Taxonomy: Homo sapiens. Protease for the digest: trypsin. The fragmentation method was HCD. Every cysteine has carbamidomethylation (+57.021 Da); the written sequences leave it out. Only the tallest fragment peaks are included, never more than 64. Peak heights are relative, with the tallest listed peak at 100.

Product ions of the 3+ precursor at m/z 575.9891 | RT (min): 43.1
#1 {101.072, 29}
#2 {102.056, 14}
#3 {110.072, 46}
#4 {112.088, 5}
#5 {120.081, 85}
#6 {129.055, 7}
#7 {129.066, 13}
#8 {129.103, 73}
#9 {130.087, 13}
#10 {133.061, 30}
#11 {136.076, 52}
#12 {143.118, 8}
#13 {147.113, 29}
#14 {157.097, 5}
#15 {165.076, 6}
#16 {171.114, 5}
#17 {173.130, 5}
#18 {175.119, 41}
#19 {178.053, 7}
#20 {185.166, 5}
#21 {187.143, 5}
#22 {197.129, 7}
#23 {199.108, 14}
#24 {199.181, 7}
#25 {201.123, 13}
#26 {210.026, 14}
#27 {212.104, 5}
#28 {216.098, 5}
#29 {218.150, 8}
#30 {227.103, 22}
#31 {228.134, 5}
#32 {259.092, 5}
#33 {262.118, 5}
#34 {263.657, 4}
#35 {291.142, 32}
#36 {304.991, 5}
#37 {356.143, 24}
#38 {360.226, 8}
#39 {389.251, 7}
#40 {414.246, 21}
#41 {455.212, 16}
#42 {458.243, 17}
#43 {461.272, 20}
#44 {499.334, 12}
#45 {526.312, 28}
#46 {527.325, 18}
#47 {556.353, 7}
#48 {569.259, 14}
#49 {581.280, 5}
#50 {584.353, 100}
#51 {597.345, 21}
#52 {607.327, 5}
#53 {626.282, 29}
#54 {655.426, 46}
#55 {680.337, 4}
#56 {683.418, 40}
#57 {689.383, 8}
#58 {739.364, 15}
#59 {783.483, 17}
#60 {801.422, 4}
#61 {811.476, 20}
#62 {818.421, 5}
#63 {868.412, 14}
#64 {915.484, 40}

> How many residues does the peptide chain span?
Its length is 17 residues.

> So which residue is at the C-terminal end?
K, that is, lysine.

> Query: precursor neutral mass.
A neutral mass of 1724.945 Da follows from (m/z − 1.00728) × 3.

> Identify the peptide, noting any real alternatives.
RTGVIGVQPEEVTAAAK, probability 99%

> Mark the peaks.
101.072: immonium Q; 102.056: immonium E; 112.088: immonium R-NH3; 129.103: y1-H2O; 130.087: y1-NH3; 147.113: y1; 201.123: y2-NH3; 218.150: y2; 356.143: internal-PEE; 360.226: y4; 414.246: b4; 455.212: internal-PEEV; 458.243: y9(2+); 461.272: y5; 499.334: a5; 527.325: b5; 556.353: a6; 584.353: b6; 655.426: a7; 683.418: b7; 689.383: y7; 783.483: a8; 811.476: b8; 818.421: y8; 915.484: y9

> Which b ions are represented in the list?
b4, b5, b6, b7 and b8.